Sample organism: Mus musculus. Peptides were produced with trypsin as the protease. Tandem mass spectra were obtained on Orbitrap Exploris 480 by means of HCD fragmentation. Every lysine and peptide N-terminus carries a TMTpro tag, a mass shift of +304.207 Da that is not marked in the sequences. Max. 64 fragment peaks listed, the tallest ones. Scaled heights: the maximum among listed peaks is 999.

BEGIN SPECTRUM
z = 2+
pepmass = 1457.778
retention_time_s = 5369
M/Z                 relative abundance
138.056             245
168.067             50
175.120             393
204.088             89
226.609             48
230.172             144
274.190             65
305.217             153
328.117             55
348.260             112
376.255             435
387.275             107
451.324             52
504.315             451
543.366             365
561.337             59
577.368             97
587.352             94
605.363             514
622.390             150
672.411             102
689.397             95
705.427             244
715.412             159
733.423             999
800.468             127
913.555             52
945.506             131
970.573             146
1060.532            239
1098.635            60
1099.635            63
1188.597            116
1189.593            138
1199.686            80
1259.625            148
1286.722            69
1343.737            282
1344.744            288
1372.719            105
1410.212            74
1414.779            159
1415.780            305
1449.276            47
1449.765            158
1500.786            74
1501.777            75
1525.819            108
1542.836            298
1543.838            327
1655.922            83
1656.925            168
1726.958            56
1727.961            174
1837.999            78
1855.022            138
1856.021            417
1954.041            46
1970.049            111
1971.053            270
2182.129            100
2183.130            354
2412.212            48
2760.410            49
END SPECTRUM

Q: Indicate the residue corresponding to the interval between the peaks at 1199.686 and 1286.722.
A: Peak-to-peak difference 87.036; matches serine (S), residue mass 87.032.

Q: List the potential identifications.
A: AQTQPDDQAIQAGSTQGLQEGVLVR, 99%

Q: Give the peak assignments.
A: {"733.423": "b4", "605.363": "b3", "504.315": "b2", "376.255": "b1", "175.120": "y1", "543.366": "y5", "1543.838": "y15 iso1", "1542.836": "y15", "1344.744": "y13 iso1", "1343.737": "y13", "705.427": "a4", "1060.532": "b7", "715.412": "b4-H2O", "1414.779": "y14", "305.217": "whole tag", "1259.625": "b9", "970.573": "y9", "1189.593": "b8 iso1", "1855.022": "y18", "945.506": "b6", "800.468": "y7", "1188.597": "b8", "348.260": "a1", "1970.049": "y19", "1525.819": "y15-NH3", "387.275": "y3", "1372.719": "b10", "672.411": "y6", "2182.129": "y21", "577.368": "a3", "587.352": "b3-H2O", "1655.922": "y16", "1199.686": "y11", "1837.999": "y18-NH3", "1501.777": "b11 iso1", "1500.786": "b11", "1286.722": "y12", "274.190": "y2", "1099.635": "y10 iso1", "1098.635": "y10", "1726.958": "y17", "328.117": "int(PDD)", "913.555": "y8"}

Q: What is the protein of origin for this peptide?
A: A-kinase anchor protein 5 (Akap5, D3YVF0), residues 158 to 182.

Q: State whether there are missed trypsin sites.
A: No site was missed.